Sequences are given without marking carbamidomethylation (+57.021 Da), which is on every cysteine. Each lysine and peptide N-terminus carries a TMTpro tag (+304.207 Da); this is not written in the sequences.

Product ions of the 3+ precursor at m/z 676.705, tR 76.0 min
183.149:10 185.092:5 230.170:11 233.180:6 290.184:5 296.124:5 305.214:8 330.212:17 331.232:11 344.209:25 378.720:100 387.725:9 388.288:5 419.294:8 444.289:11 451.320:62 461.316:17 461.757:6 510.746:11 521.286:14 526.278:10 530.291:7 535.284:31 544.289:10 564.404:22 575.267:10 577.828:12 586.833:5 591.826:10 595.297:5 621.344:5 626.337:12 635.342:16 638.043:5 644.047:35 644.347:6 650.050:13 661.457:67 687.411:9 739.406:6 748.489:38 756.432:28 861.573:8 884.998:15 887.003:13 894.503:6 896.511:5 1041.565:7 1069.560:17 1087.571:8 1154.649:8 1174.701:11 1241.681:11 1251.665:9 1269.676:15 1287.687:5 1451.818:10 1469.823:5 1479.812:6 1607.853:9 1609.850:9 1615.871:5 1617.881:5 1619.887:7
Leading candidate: RPES(ph)PSEISPIK (confidence 0.99)
PTMs: phosphorylation on S4 | Calculated mass: 2027.0950 Da | Backbone bonds with an ion: 8 of 11 | Source protein: Wings apart-like protein homolog (WAPL, Q7Z5K2) | Protein positions: 218-229 | Taxon: Homo sapiens | Measured neutral mass: 2027.093 Da | Stretches of unproven order: P2-E3, P5-E7
Annotation: y_1 +K (451.320); y_2 +I (564.404); y_3 +P (661.457); y_3²⁺ (331.232); y_4 +S (748.489); y_5 +I (861.573); y_8 +PSE (1174.701); b_1 +R (461.316); b_3 +PE (687.411); b_3²⁺ (344.209); y_11-H3PO4 (1469.823); b_4-H3PO4 (756.432); b_4-H3PO4²⁺ (378.720); b_6-H2O²⁺ (510.746); b_7-H3PO4 (1069.560); b_7-H3PO4²⁺ (535.284); b_7-H2O²⁺ (575.267); b_8-H3PO4²⁺ (591.826); b_9-H3PO4 (1269.676); b_9-H3PO4²⁺ (635.342); b_11-H3PO4 (1479.812); precursor-H3PO4³⁺ (644.047); int(PS) (185.092); intact tag (305.214)

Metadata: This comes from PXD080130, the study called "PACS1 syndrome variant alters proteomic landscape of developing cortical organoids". Source species: Homo sapiens. Sample details: material: cortical organoids. The enzyme used for digestion was trypsin. Acquired on Orbitrap Fusion Lumos with HCD.